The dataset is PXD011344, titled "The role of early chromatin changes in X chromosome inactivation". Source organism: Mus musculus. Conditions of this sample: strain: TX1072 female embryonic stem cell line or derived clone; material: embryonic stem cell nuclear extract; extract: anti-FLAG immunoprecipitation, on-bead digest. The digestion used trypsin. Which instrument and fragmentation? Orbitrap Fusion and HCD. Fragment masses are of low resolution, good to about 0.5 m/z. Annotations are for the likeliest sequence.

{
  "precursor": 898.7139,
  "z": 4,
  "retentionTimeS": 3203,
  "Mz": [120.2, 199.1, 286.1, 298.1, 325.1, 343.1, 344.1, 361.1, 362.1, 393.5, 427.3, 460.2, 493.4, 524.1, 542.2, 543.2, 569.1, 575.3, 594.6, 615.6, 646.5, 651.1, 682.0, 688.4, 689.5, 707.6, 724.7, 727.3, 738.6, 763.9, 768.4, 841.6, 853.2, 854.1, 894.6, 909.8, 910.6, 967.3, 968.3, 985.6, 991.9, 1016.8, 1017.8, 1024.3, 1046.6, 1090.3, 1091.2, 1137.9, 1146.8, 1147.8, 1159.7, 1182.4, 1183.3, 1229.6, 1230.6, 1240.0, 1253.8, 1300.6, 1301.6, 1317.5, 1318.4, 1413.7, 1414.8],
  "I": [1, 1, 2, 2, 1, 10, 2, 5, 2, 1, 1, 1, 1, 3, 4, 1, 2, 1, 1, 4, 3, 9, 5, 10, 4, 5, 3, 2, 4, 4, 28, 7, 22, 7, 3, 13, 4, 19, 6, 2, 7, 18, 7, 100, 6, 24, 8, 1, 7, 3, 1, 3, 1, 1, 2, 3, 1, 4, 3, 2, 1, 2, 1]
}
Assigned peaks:
853.2 y16++
569.1 y16+++
909.8 y17++ +L
967.3 y18++ +D
1016.8 y19++ +V
1090.3 y20++ +F
727.3 y20+++
1146.8 y21++ +L
1182.4 y22++ +A
1240.0 y23++ +D
688.4 b6+
985.6 b9+ +PAE
615.6 b11++ +ED
1300.6 b12+ +A
651.1 b12++
707.6 b13++ +L
768.4 b7-NH3+
689.5 b6+ isotope
1301.6 b12+ isotope
Top candidate: ARSPYLPAEEDALFVDLPGGPRGQQAQPQRAEK (fairly high, 90%)
Mods: none
Elemental formula: C157H247N47O50
Calculated monoisotopic mass: 3590.8230 Da
Intensity explained: 44%
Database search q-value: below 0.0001
Protein match: Pleckstrin homology domain-containing family A member 7 (Plekha7, Q3UIL6)
Protein's organism: Mus musculus